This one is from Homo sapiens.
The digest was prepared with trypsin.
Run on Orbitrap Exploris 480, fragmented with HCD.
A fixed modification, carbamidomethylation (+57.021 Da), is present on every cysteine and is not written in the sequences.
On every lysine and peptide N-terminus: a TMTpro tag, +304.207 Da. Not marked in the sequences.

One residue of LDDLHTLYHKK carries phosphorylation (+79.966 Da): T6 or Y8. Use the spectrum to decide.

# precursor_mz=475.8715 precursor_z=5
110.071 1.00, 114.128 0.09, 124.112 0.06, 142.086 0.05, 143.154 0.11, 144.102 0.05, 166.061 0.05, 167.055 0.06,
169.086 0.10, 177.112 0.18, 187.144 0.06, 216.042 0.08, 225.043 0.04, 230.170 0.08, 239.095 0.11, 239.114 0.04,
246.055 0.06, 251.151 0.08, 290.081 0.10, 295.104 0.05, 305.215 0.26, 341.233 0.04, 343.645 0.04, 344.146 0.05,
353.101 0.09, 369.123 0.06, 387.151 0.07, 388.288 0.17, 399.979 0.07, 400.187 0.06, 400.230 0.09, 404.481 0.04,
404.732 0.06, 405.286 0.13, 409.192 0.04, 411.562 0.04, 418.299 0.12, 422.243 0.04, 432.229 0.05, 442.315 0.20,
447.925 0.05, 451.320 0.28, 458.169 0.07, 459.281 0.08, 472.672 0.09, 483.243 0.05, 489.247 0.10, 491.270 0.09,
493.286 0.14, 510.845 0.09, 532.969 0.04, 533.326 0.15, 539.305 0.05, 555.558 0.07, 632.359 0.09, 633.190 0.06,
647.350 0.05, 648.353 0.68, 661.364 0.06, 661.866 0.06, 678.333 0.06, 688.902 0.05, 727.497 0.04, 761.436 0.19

The site of modification is Y8; the peptide is LDDLHTLY[+79.9663]HKK. Agreement with y4²⁺ at 632.359 and y5²⁺ at 688.902 is found for Y8 but not for T6.

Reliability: 0.95
Peaks accounted for: 110.071 imm. H, 216.042 imm. Y(ph), 239.114 internal HT, 251.151 internal LH, 305.215 tag ion, 344.146 internal DDL, 418.299 b1, 442.315 y2²⁺, 451.320 y1, 458.169 internal TLY[+79.9663], 491.270 b6-H2O²⁺, 493.286 y6³⁺, 510.845 y3²⁺, 533.326 b2, 632.359 y4²⁺, 648.353 b3, 678.333 b8²⁺, 688.902 y5²⁺, 761.436 b4